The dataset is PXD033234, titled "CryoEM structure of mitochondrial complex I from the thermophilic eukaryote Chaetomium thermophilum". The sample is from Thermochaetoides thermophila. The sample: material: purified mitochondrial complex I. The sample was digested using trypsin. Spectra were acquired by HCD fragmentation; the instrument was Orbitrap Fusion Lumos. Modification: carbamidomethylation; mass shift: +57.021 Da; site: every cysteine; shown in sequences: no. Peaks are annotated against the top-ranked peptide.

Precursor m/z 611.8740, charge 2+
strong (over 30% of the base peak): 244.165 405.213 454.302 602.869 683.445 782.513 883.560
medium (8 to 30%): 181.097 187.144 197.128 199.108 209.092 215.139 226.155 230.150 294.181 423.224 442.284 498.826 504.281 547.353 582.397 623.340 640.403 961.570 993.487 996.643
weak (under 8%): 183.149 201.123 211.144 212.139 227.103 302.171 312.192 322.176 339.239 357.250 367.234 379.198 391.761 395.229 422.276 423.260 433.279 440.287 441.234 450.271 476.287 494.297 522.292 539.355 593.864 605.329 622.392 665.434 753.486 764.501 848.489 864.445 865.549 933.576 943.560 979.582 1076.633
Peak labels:
* 183.15 = internal-PI-CO
* 187.14 = internal-IT-CO
* 197.13 = internal-IT-H2O
* 199.11 = a2+
* 201.12 = internal-TV
* 209.09 = b2-H2O+
* 211.14 = internal-PI
* 212.14 = internal-TK-H2O
* 215.14 = internal-IT
* 226.16 = y2-H2O+
* 227.10 = b2+
* 230.15 = internal-TK
* 244.17 = y2+
* 302.17 = internal-TVT
* 312.19 = a3+
* 322.18 = b3-H2O+
* 339.24 = y3-H2O+
* 357.25 = y3+
* 391.76 = y7++
* 423.22 = b4-H2O+
* 433.28 = y8-H2O++
* 440.29 = internal-TKPL
* 441.23 = b4+
* 442.28 = y8++
* 454.30 = y4+
* 498.83 = y9++
* 522.29 = b5-H2O+
* 547.35 = y10++
* 582.40 = y5+
* 602.87 = precursor-H2O++
* 623.34 = b6-H2O+
* 640.40 = internal-PITVTK
* 665.43 = y6-H2O+
* 683.45 = y6+
* 764.50 = y7-H2O+
* 782.51 = y7+
* 848.49 = b8-H2O+
* 865.55 = y8-H2O+
* 883.56 = y8+
* 961.57 = b9-H2O+
* 979.58 = b9+
* 996.64 = y9+
* 1076.63 = b10+
Best match: EPITVTKPLPK
Reliability: near certain
Formula: C57H99N13O16; Theoretical neutral mass: 1221.7333 Da